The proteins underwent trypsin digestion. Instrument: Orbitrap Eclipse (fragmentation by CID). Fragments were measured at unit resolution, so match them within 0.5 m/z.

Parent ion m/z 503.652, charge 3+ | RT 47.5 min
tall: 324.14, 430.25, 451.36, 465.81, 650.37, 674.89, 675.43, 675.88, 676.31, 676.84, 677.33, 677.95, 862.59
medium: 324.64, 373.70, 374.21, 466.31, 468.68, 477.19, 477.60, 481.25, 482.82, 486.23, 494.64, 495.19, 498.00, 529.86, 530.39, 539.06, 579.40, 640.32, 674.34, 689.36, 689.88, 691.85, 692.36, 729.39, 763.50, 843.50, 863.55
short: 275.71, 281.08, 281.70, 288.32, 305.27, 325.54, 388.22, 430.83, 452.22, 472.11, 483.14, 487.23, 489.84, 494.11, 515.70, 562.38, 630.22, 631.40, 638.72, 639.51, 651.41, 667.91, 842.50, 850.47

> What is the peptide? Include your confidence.
  [TMTpro]-RADVIAQK[TMTpro] (0.99)

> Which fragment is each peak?
b3^2+ 324.14, b4^2+ 373.70, b5^2+ 430.25, y1 451.36, y1 isotope 452.22, b6^2+ 465.81, parent-H2O^3+ 498.00, b7^2+ 529.86, y2 579.40, y3 650.37, y3 isotope 651.41, y4 763.50, y5 862.59, y5 isotope 863.55

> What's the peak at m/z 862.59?
Ion: y5. m/z: 862.59. Corresponds to the last 5 residues (VIAQK), charge 1+.

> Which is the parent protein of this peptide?
Trehalose synthase (KY5_0700, A0A291Q2I5), residues 343 to 350.

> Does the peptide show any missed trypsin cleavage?
Yes; the enzyme missed 1, after R1.

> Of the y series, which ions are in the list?
y1, y2, y3, y4 and y5.